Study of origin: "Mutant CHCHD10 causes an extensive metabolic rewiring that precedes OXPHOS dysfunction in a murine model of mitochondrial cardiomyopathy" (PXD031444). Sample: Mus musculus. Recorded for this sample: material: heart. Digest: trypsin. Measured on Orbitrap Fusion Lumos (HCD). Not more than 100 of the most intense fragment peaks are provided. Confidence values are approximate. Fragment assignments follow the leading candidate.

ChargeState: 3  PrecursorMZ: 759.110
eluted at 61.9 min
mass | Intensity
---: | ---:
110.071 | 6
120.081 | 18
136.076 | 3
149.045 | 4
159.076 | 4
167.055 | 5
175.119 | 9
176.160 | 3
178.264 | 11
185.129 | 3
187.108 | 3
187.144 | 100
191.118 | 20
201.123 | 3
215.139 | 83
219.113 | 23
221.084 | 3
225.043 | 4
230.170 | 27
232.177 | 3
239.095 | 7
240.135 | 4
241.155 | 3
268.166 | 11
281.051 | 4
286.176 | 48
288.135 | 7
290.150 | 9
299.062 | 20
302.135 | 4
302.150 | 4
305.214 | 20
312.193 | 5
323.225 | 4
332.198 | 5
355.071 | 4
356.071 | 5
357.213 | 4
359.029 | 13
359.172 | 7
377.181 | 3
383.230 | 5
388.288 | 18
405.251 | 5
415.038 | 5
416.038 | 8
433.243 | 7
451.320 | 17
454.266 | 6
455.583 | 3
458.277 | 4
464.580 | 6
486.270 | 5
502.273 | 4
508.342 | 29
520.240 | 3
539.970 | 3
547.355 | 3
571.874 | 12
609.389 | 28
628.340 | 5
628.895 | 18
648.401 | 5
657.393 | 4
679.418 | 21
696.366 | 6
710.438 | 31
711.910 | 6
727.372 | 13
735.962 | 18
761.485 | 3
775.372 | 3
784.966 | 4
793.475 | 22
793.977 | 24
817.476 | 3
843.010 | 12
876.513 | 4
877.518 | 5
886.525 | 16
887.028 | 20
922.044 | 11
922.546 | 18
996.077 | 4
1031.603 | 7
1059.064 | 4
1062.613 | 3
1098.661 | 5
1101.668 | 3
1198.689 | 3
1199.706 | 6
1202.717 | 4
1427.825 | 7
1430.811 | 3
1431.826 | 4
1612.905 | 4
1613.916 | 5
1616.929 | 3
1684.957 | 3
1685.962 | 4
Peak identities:
- immonium F, 120.081
- int. AS, 159.076
- int. LA, 185.129
- int. SV, 187.108
- a(2)+, 187.144
- int. AF-CO, 191.118
- b(2)+, 215.139
- int. AF, 219.113
- b(3)-H2O+, 268.166
- b(3)+, 286.176
- int. AFA, 290.150
- int. SVD, 302.135
- intact tag, 305.214
- int. LAF, 332.198
- int. AFAS, 377.181
- a(4)+, 405.251
- b(4)+, 433.243
- y(1)+, 451.320
- b(5)-H2O+, 486.270
- y(2)+, 508.342
- int. NK(tmtpro), 547.355
- y(5)++, 571.874
- y(3)+, 609.389
- y(6)++, 628.895
- int. TNK(tmtpro), 648.401
- y(7)++, 679.418
- y(4)+, 710.438
- y(8)++, 735.962
- int. LTNK(tmtpro), 761.485
- y(9)-NH3++, 784.966
- y(9)++, 793.475
- y(9)++ 13C, 793.977
- y(10)++, 843.010
- y(11)-H2O++, 877.518
- y(11)++, 886.525
- y(11)++ 13C, 887.028
- y(12)++, 922.044
- y(12)++ 13C, 922.546
Interpretation: TLAFASVDLTNK(tmtpro)TTGK(tmtpro)
Estimated confidence: 0.99
Chemical formula: C89[13C]14H173N21[15N]4O31
Calculated mass: 2274.3080 Da
Matched intensity: 66%
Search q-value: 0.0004
Protein match: Acyl-coenzyme A thioesterase 13 (Acot13, Q9CQR4)
Protein positions: 112-127
Taxon: Mus musculus
Order taken from the database: T1-L2